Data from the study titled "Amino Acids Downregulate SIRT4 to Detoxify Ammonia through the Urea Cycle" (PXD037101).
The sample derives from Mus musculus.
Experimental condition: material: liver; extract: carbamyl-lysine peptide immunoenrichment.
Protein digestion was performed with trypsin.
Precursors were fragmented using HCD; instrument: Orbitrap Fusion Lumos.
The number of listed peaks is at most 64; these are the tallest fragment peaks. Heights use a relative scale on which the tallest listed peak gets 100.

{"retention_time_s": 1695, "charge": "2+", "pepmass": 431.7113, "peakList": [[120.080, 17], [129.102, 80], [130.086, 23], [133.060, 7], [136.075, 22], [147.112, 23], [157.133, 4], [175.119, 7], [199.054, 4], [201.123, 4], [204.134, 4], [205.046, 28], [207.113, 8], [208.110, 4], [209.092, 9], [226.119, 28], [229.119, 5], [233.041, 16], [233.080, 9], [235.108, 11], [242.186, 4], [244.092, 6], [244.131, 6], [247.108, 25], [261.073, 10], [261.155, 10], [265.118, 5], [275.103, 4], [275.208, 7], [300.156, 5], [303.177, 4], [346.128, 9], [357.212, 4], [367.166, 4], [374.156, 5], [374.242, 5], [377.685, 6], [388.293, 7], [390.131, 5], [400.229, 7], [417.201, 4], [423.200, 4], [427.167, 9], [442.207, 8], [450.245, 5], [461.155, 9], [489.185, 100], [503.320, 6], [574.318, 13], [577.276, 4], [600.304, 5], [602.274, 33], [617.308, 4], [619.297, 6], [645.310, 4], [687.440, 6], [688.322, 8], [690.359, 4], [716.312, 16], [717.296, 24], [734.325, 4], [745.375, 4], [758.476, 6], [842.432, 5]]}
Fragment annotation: y1 147.112, y6 734.325, b2 242.186, b3 357.212, b6 716.312, y1-H2O 129.102, y1-NH3 130.086, y3-NH3 374.156, y4-NH3 489.185, y6-NH3 717.296, precursor-NH3²⁺ 423.200
Likeliest peptide: KLDDDEK [0.45]
Measured neutral mass: 861.408 Da